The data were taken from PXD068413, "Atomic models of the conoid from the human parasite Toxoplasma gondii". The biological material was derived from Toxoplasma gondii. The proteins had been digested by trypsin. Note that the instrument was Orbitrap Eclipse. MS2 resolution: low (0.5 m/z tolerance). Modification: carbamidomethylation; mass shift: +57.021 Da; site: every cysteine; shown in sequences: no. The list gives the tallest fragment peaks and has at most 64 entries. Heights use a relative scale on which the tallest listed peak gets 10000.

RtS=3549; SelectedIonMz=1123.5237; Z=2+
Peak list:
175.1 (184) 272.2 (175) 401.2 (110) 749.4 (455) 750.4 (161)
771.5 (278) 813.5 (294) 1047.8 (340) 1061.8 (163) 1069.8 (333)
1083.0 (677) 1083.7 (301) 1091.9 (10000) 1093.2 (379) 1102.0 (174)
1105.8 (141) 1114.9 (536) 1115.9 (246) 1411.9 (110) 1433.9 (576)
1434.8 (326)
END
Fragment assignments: b13 (1433.9) | b13 iso1 (1434.8) | y7 (813.5) | b7 (771.5) | y1 (175.1) | b2 (272.2) | b3 (401.2)
First choice: RDETGVLPYSTVDAMM(ox)TTSR 45% or RDETGVLPYSTVDAM(ox)MTTSR 40%
Positional isomers that this scan does not fully resolve.
Taxon: Toxoplasma gondii; Observed mass: 2245.033 Da